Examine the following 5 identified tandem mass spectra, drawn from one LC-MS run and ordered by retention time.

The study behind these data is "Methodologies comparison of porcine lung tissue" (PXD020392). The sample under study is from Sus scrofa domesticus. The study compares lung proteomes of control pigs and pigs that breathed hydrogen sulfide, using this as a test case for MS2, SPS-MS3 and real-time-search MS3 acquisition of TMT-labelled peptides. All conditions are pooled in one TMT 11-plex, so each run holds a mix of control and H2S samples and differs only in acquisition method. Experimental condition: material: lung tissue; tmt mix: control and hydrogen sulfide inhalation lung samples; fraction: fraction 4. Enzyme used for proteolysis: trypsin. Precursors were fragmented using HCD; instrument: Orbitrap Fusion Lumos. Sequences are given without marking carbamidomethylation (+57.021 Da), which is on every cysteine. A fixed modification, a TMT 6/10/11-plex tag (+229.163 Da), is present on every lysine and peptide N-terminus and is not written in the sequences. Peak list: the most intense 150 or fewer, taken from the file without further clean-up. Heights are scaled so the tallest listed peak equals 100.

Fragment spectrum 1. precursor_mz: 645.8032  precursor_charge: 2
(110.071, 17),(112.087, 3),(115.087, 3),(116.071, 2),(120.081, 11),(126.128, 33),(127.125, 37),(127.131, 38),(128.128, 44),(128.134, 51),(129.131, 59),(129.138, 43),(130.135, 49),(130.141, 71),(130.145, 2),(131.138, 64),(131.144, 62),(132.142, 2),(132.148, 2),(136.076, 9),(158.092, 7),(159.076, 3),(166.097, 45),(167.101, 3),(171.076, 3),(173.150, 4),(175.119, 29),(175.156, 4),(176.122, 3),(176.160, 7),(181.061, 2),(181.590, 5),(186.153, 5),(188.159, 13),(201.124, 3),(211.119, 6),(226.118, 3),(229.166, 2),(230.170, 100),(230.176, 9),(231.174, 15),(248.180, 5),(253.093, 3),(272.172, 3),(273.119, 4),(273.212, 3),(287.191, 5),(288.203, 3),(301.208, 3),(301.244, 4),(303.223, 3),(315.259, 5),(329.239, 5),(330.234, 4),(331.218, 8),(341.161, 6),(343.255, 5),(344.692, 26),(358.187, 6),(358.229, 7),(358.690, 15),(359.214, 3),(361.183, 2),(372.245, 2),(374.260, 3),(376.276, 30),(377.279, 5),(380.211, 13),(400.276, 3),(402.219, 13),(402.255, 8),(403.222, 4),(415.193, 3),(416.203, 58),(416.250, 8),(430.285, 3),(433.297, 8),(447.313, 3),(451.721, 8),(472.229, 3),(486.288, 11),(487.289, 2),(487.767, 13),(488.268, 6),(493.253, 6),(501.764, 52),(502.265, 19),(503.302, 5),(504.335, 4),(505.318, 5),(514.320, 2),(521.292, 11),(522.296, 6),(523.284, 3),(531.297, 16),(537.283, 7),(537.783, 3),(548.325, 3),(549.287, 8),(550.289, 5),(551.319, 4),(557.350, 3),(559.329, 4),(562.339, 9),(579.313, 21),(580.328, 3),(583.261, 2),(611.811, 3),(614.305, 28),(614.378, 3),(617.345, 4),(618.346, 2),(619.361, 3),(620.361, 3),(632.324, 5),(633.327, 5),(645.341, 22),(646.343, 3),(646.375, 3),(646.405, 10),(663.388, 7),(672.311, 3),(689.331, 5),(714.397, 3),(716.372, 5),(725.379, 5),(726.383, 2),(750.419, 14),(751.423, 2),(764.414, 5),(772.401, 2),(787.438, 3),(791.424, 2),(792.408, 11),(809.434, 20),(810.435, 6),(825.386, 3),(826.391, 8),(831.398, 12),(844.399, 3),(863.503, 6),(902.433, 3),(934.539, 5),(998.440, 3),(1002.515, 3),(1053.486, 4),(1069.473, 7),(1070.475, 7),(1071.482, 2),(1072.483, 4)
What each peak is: 230.170 -> tag ion | 130.141 -> reporter ion | 131.138 -> reporter ion | 131.144 -> reporter ion | 129.131 -> reporter ion | 128.134 -> reporter ion | 130.135 -> reporter ion | 128.128 -> reporter ion | 129.138 -> reporter ion | 127.131 -> reporter ion | 127.125 -> reporter ion | 126.128 -> reporter ion | 175.119 -> y1 | 231.174 -> tag ion isotope | 402.219 -> b2 | 120.081 -> immonium F | 521.292 -> a3 | 549.287 -> b3 | 158.092 -> y1-17 | 522.296 -> a3 isotope | 287.191 -> b1 | 550.289 -> b3 isotope | 632.324 -> b4-64 | 273.119 -> y2-17 | 403.222 -> b2 isotope | 112.087 -> immonium R-17 | 825.386 -> b5-18 | 176.122 -> y1 isotope | 132.142 -> reporter ion isotope | 361.183 -> y3 | 132.148 -> reporter ion isotope | 130.145 -> reporter ion
Peptide candidates:
1. GDFM(+15.99)FSADR [90%]
PTMs: oxidation on M4 | Calculated monoisotopic mass: 1289.5913 Da | Mass error: +0.4 ppm | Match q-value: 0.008 | Stretches of unproven order: M4-S6, A7-D8

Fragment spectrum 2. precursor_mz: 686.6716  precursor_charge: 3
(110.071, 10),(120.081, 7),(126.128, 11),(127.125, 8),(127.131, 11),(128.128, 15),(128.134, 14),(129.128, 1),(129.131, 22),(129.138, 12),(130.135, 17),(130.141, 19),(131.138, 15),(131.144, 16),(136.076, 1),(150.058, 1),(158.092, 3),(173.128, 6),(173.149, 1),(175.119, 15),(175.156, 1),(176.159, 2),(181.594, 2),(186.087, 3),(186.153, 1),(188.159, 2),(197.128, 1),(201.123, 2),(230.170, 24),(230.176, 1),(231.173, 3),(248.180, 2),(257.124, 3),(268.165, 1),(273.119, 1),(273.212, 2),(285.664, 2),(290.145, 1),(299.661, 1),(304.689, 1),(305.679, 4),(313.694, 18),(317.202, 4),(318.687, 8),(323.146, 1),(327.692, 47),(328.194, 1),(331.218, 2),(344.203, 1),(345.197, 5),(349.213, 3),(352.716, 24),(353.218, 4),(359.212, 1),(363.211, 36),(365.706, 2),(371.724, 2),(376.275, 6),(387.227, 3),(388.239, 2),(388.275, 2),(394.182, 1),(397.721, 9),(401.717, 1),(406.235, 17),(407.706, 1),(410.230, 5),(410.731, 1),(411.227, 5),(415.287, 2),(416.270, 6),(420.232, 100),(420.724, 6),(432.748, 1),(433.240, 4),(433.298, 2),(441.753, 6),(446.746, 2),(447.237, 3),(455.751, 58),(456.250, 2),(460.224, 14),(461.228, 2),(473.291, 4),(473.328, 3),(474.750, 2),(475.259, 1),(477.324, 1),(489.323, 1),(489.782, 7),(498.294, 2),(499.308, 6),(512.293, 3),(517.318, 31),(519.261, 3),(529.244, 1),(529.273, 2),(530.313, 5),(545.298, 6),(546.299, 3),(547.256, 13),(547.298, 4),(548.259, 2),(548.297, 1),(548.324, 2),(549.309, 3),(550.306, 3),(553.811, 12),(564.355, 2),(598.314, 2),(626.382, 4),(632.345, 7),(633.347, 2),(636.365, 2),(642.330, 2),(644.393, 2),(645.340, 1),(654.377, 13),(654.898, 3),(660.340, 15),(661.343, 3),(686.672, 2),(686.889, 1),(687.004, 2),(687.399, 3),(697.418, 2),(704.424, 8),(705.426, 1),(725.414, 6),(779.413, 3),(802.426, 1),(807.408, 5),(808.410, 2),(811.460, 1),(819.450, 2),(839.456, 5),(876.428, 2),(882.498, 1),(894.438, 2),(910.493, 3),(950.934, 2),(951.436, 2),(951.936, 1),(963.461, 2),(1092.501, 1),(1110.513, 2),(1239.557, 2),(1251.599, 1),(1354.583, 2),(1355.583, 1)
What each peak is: 352.716 -> y4^2 | 230.170 -> tag ion | 129.131 -> reporter ion | 130.141 -> reporter ion | 130.135 -> reporter ion | 131.144 -> reporter ion | 128.128 -> reporter ion | 660.340 -> b4 | 131.138 -> reporter ion | 175.119 -> y1 | 128.134 -> reporter ion | 460.224 -> b2 | 547.256 -> b3 | 129.138 -> reporter ion | 126.128 -> reporter ion | 127.131 -> reporter ion | 704.424 -> y4 | 127.125 -> reporter ion | 632.345 -> a4 | 120.081 -> immonium F | 410.230 -> y5^2 | 807.408 -> b5 | 345.197 -> b1 | 353.218 -> y4^2 isotope | 317.202 -> a1 | 158.092 -> y1-17 | 519.261 -> a3 | 779.413 -> a5 | 661.343 -> b4 isotope | 231.173 -> tag ion isotope | 686.672 -> precursor^3 | 963.461 -> b7-18 | 819.450 -> y5 | 876.428 -> b6-18 | 894.438 -> b6 | 548.259 -> b3 isotope | 633.347 -> a4 isotope | 1110.513 -> b8 | 687.004 -> precursor^3 isotope | 1239.557 -> b9 | 461.228 -> b2 isotope | 642.330 -> b4-18 | 808.410 -> b5 isotope | 1354.583 -> b10 | 474.750 -> y6^2 | 802.426 -> y5-17 | 1355.583 -> b10 isotope | 401.717 -> y5-17^2 | 705.426 -> y4 isotope | 344.203 -> y4-17^2 | 1251.599 -> y9 | 273.119 -> y2-17 | 410.731 -> y5^2 isotope | 529.244 -> b3-18 | 1092.501 -> b8-18 | 290.145 -> y2 | 129.128 -> reporter ion
Peptide candidates:
1. DDSLFSSEEDGKDR [99%]
PTMs: only the fixed ones | Calculated monoisotopic mass: 2056.9955 Da | Mass error: -1.2 ppm | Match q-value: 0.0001 | Stretches of unproven order: S7-E8, G11-K12

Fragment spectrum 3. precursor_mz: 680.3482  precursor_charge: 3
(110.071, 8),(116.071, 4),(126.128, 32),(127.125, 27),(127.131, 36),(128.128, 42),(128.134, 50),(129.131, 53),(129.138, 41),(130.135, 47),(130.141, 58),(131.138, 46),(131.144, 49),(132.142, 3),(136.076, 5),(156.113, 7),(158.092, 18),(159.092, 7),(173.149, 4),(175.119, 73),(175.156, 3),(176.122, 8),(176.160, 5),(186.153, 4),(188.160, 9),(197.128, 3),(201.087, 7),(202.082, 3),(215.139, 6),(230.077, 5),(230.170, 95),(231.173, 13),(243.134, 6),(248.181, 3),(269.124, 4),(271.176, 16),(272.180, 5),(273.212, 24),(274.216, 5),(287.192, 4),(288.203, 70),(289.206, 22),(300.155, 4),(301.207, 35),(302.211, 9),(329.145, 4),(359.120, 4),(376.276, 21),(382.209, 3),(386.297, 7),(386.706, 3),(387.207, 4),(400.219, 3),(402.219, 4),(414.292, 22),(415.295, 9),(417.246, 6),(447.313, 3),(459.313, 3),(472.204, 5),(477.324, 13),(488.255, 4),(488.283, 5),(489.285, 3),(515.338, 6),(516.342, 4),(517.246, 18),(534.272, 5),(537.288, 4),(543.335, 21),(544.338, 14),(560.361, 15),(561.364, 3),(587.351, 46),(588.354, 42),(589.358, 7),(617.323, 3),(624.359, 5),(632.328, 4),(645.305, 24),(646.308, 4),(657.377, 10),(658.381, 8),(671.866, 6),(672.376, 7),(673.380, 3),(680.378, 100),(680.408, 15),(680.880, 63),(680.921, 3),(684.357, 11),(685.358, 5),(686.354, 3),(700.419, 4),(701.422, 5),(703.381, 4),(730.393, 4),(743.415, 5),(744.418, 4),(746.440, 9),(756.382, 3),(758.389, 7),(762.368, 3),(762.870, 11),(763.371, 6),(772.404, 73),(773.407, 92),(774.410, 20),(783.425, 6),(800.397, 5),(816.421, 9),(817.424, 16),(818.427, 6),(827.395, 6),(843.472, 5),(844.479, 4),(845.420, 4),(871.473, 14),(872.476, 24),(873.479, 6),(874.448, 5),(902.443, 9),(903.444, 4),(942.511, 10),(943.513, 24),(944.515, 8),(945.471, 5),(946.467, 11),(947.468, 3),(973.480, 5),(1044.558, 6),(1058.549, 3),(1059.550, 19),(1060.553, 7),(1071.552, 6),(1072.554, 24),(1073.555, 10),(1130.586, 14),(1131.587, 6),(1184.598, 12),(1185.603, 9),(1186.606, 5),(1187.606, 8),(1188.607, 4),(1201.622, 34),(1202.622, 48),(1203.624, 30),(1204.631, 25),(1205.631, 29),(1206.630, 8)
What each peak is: 230.170 -> tag ion | 130.141 -> reporter ion | 129.131 -> reporter ion | 128.134 -> reporter ion | 131.144 -> reporter ion | 130.135 -> reporter ion | 131.138 -> reporter ion | 128.128 -> reporter ion | 129.138 -> reporter ion | 127.131 -> reporter ion | 126.128 -> reporter ion | 127.125 -> reporter ion | 645.305 -> b4 | 376.276 -> y1 | 517.246 -> b3 | 817.424 -> a6 | 560.361 -> y3-64 | 231.173 -> tag ion isotope | 477.324 -> y2 | 746.440 -> y4-64 | 902.443 -> b7 | 758.389 -> b5 | 159.092 -> immonium W | 818.427 -> a6 isotope | 624.359 -> y3 | 973.480 -> b8 | 874.448 -> a7 | 287.192 -> b1 | 730.393 -> a5 | 632.328 -> y9-18^2 | 646.308 -> b4 isotope | 402.219 -> b2 | 845.420 -> b6 | 903.444 -> b7 isotope | 561.364 -> y3-64 isotope | 132.142 -> reporter ion isotope | 459.313 -> y2-18
Peptide candidates:
1. GDDQLSGAQQWM(+15.99)TK [90%]
PTMs: oxidation on M12 | Calculated monoisotopic mass: 2038.0195 Da | Mass error: +1.6 ppm | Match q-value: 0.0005 | Stretches of unproven order: Q9-W11
Likely also present: ALENDVAELR, charge 2, m/z 679.88; its peaks: 175.119 -> y1 | 288.203 -> y2 | 414.292 -> b2 | 417.246 -> y3 | 488.283 -> y4 | 543.335 -> b3 | 587.351 -> y5 | 657.377 -> b4 | 772.404 -> b5 | 816.421 -> y7 | 871.473 -> b6 | 942.511 -> b7 | 945.471 -> y8 | 1058.549 -> y9 | 1071.552 -> b8

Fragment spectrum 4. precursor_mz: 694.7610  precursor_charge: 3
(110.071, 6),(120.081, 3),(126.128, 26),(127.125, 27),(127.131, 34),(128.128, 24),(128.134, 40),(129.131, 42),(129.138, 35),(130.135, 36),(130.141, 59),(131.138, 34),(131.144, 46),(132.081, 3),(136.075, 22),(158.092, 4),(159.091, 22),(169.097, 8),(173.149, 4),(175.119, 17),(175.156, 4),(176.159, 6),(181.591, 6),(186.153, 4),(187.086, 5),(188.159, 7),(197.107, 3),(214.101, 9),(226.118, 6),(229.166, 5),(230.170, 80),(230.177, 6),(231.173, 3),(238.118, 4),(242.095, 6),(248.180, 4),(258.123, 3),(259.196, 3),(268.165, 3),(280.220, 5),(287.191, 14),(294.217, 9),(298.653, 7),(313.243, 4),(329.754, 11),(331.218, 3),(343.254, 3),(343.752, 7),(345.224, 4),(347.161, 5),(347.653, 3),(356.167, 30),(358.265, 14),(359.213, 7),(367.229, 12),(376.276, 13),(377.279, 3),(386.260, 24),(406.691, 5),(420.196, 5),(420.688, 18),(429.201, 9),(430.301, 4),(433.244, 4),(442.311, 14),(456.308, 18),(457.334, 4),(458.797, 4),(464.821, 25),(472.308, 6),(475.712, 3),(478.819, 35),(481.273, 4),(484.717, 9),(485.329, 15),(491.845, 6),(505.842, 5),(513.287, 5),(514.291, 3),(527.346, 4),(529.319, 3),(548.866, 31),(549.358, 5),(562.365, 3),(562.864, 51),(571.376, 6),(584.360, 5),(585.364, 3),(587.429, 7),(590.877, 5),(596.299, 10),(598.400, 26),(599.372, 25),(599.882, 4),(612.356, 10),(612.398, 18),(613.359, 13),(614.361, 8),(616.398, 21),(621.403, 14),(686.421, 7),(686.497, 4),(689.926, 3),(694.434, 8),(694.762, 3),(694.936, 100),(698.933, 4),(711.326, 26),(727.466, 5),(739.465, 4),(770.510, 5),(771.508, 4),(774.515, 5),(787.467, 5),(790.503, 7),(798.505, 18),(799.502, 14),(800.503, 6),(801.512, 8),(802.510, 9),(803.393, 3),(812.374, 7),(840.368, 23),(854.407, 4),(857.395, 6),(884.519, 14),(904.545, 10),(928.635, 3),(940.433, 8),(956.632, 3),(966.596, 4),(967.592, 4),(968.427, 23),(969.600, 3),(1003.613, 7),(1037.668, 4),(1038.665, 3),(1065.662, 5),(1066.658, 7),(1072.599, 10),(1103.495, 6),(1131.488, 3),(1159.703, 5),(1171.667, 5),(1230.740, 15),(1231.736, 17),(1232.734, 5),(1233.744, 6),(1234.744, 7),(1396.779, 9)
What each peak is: 230.170 -> tag ion | 130.141 -> reporter ion | 131.144 -> reporter ion | 129.131 -> reporter ion | 128.134 -> reporter ion | 130.135 -> reporter ion | 129.138 -> reporter ion | 131.138 -> reporter ion | 127.131 -> reporter ion | 127.125 -> reporter ion | 126.128 -> reporter ion | 128.128 -> reporter ion | 456.308 -> b4^2 | 175.119 -> y1 | 884.519 -> y8 | 1072.599 -> y10 | 294.217 -> b1^2 | 1396.779 -> y13 | 686.421 -> y6 | 587.429 -> b1 | 343.752 -> b2^2 | 549.358 -> b6^2 | 505.842 -> b5^2 | 787.467 -> y7 | 590.877 -> b7-18^2 | 1171.667 -> y11 | 698.933 -> b9^2 | 345.224 -> y3 | 599.882 -> b7^2 | 686.497 -> b2 | 158.092 -> y1-17 | 689.926 -> b9-18^2 | 231.173 -> tag ion isotope | 694.762 -> precursor^3
Peptide candidates:
1. KVPQVSTPTLVEVAR [90%]
PTMs: only the fixed ones | Calculated monoisotopic mass: 2081.2614 Da | Mass error: -0.1 ppm | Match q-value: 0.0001 | Stretches of unproven order: P3-Q4, L10-E12, V13-A14

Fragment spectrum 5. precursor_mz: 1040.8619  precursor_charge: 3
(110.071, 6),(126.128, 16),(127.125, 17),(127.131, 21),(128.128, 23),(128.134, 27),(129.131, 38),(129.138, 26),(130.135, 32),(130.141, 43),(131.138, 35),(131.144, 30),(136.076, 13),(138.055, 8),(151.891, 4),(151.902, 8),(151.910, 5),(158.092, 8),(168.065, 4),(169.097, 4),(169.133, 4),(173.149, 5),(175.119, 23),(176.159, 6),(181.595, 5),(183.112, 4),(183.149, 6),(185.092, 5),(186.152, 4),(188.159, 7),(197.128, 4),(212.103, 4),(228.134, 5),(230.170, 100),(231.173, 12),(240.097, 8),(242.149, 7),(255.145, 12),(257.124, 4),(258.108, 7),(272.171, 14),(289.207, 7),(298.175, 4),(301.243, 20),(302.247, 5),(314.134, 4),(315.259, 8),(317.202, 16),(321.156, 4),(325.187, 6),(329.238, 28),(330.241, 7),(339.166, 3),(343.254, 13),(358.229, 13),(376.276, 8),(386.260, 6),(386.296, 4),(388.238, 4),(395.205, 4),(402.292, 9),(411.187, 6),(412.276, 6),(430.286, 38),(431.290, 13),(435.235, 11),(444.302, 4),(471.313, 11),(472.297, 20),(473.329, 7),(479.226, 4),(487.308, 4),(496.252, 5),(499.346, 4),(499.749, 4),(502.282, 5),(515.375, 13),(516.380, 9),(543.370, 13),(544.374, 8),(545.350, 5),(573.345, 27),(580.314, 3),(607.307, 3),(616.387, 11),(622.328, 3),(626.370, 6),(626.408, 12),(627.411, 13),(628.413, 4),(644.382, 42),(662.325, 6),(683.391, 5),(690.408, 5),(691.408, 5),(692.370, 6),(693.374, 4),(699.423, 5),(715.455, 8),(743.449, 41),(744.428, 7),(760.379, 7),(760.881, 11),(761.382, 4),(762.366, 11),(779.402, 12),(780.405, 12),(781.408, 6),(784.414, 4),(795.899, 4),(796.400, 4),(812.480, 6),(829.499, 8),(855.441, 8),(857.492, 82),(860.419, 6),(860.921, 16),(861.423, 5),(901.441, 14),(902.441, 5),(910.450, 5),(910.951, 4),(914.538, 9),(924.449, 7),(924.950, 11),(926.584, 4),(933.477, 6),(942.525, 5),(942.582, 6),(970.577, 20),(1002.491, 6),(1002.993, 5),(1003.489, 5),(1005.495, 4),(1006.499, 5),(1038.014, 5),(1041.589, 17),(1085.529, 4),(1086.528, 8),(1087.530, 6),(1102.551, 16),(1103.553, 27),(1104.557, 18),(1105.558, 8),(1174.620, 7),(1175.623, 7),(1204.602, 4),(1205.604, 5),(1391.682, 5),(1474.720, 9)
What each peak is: 230.170 -> tag ion | 130.141 -> reporter ion | 129.131 -> reporter ion | 430.286 -> b2 | 131.138 -> reporter ion | 130.135 -> reporter ion | 131.144 -> reporter ion | 128.134 -> reporter ion | 129.138 -> reporter ion | 175.119 -> y1 | 128.128 -> reporter ion | 127.131 -> reporter ion | 127.125 -> reporter ion | 317.202 -> b1 | 126.128 -> reporter ion | 901.441 -> b6-17 | 272.171 -> y2 | 431.290 -> b2 isotope | 136.076 -> immonium Y | 255.145 -> y2-17 | 231.173 -> tag ion isotope | 760.881 -> b11^2 isotope | 762.366 -> b5 | 924.950 -> b14^2 isotope | 435.235 -> y3 | 402.292 -> a2 | 158.092 -> y1-17 | 242.149 -> GAI internal | 1175.623 -> y10 isotope | 289.207 -> a1 | 1174.620 -> y10 | 760.379 -> b11^2 | 924.449 -> b14^2 | 325.187 -> PIN internal | 860.419 -> b13^2 | 933.477 -> y7 | 412.276 -> b2-18 | 692.370 -> y12-18^2 | 1002.491 -> b16^2 | 902.441 -> b6-17 isotope | 1003.489 -> b16^2 2nd isotope | 1002.993 -> b16^2 isotope | 1038.014 -> b17^2 | 228.134 -> VGA internal | 761.382 -> b11^2 2nd isotope | 487.308 -> b3 | 795.899 -> b12^2 | 499.749 -> b7-17^2 | 796.400 -> b12^2 isotope
Peptide candidates:
1. SLGCDRPINYNAEQVGAILQQEYPR [99%]
PTMs: only the fixed ones | Calculated monoisotopic mass: 3119.5661 Da | Mass error: -0.7 ppm | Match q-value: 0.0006 | Stretches of unproven order: C4-D5, R6-N11, L19-E22
Likely also present: VTIM(+15.99)WTPPESPVTGYR, charge 2, m/z 1040.05; its peaks: 395.205 -> y3 | 496.252 -> y4 | 543.370 -> b3 | 690.408 -> b4 | 779.402 -> y7 | 1005.495 -> y9 | 1102.551 -> y10